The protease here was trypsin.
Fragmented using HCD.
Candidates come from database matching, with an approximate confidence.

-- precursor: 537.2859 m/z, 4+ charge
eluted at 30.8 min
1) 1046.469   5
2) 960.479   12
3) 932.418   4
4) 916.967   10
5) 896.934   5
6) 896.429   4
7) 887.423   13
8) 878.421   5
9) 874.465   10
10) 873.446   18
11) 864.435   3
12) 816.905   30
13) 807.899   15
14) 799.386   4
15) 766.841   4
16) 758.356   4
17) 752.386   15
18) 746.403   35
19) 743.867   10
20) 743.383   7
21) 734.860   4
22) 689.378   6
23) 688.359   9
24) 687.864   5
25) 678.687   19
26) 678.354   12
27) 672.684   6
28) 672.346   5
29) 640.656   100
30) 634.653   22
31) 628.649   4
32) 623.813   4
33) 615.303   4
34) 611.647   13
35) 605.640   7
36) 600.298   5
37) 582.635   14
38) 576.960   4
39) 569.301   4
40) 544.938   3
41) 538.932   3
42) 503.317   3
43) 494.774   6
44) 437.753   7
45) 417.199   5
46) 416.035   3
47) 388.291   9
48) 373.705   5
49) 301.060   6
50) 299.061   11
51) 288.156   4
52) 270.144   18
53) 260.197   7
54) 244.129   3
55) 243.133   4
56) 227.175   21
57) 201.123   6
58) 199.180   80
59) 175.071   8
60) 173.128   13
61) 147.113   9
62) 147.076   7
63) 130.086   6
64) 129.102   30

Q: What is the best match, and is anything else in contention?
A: IISSIEQ[+0.9840]KEENKGGEDKLK
Confidence in the match: 0.98

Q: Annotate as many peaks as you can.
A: {"y(1)-H2O": 129.10, "y(1)-NH3": 130.09, "int. SS-CO": 147.08, "y(1)": 147.11, "int. IS-CO": 173.13, "int. SS": 175.07, "a(2)": 199.18, "int. IS": 201.12, "b(2)": 227.18, "int. IE": 243.13, "int. DK": 244.13, "y(2)": 260.20, "int. ISS-H2O": 270.14, "int. ISS": 288.16, "y(7)++": 373.71, "y(3)": 388.29, "int. SSIE": 417.20, "y(8)++": 437.75, "y(9)++": 494.77, "y(4)": 503.32, "y(14)+++": 544.94, "y(15)+++": 582.64, "y(16)+++": 611.65, "y(11)-NH3++": 615.30, "y(11)++": 623.81, "y(17)+++": 640.66, "y(18)+++": 678.35, "y(18)+++ isotope": 678.69, "y(12)++": 687.86, "y(6)": 689.38, "y(13)-H2O++": 743.38, "y(13)-NH3++": 743.87, "y(7)": 746.40, "y(13)++": 752.39, "y(14)-H2O++": 807.90, "y(14)++": 816.91, "y(15)-H2O++": 864.44, "y(15)++": 873.45, "y(16)++": 916.97, "y(17)++": 960.48}

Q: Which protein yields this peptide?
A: 14-3-3 protein epsilon (YWHAE, P62258), residues 62 to 80.

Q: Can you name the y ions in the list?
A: y1, y2, y3, y4, y6, y7, y8, y9, y11, y12, y13, y14, y15, y16, y17 and y18.

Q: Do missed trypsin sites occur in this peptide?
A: 3 altogether: after K8, K12 and K17.

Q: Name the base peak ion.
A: The identity of the m/z 640.656 peak is y(17)+++: the last 17 residues (SSIEQKEENKGGEDKLK), charge 3+.